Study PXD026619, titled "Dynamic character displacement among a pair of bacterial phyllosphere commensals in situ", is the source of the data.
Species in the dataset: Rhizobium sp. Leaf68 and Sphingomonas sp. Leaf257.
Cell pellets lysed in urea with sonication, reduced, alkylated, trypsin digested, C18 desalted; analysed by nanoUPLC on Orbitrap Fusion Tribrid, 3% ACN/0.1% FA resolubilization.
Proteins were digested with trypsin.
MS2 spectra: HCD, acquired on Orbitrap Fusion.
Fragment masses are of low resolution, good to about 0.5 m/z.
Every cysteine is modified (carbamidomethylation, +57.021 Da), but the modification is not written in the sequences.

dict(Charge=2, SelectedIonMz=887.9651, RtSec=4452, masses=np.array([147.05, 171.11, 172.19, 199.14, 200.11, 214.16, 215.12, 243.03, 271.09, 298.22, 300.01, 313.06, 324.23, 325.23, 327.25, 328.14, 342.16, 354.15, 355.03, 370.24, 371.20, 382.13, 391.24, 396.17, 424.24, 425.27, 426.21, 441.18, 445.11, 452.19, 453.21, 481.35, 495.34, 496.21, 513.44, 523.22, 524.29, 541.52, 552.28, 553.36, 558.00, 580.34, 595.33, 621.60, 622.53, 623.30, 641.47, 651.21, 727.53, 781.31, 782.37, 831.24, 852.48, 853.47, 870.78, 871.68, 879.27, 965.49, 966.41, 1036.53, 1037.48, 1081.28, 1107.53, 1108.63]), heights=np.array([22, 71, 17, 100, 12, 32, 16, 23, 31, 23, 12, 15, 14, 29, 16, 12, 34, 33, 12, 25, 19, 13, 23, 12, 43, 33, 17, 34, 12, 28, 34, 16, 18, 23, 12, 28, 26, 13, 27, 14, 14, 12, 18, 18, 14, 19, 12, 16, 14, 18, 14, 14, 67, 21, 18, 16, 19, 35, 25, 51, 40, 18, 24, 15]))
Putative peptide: VVVNGAGAAAIACTELMK (confidence 99%)
PTMs: only the fixed ones; Elemental formula: C75H131N21O24S2; Bond coverage: 9 of 17; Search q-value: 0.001; Order not fixed by the main ion series: N4-A8, C13-E15, L16-M17
Assignments: y1 (147.05), a2 (171.11), b2 (199.14), b3 (298.22), y3 (391.24), b5-NH3 (452.19), b6-NH3 (523.22), b7-NH3 (580.34), y6 (781.31), y7 (852.48), y7 iso1 (853.47), y8 (965.49), y8 iso1 (966.41), y9 (1036.53), y9 iso1 (1037.48), y10 (1107.53), y10 iso1 (1108.63)